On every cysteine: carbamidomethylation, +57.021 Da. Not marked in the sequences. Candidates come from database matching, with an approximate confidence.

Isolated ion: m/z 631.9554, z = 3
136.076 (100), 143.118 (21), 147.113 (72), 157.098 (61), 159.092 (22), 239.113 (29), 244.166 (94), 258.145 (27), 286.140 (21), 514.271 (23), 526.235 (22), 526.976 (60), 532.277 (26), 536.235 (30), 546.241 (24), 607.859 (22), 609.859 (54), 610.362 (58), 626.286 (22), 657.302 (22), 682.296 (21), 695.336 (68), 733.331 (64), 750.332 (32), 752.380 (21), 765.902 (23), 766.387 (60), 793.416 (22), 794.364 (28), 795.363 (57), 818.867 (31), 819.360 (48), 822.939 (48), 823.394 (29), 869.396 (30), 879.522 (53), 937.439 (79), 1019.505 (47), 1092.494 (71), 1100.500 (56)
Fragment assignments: 136.08 [immonium Y], 147.11 [y1], 157.10 [b1], 239.11 [int. TH], 258.15 [b2], 514.27 [y4-H2O], 532.28 [y4], 536.24 [b8²⁺], 546.24 [y12³⁺], 626.29 [p-NH3³⁺], 657.30 [b5], 695.34 [y5], 750.33 [y11²⁺], 794.36 [b6], 818.87 [y12²⁺], 823.39 [y6], 869.40 [y13²⁺], 937.44 [y7], 1100.50 [y8]
ID: [+43.0058]-LTHFDHYNQYEQQK (confident)
Modified residues: carbamylation on the N-terminus
Chemical formula: C84H116N24O27
Monoisotopic mass: 1892.8442 Da
Precursor mass error: +0.1 ppm
Intensity explained: 46%
Cleavages seen: 10 of 13
From protein: Chromodomain-helicase-DNA-binding protein 7 (CHD7, Q9P2D1)
Protein positions: 66-79
Protein's organism: Homo sapiens
Order not fixed by the main ion series: F4-D5, E11-Q13

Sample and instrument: The sample comes from Homo sapiens. Recorded for this sample: strain: U2OS; treatment: hydroxyurea; time: 2 h; extract: His10-SUMO-2 conjugate purification (denaturing). The protease used was trypsin. Method used for fragmentation: HCD.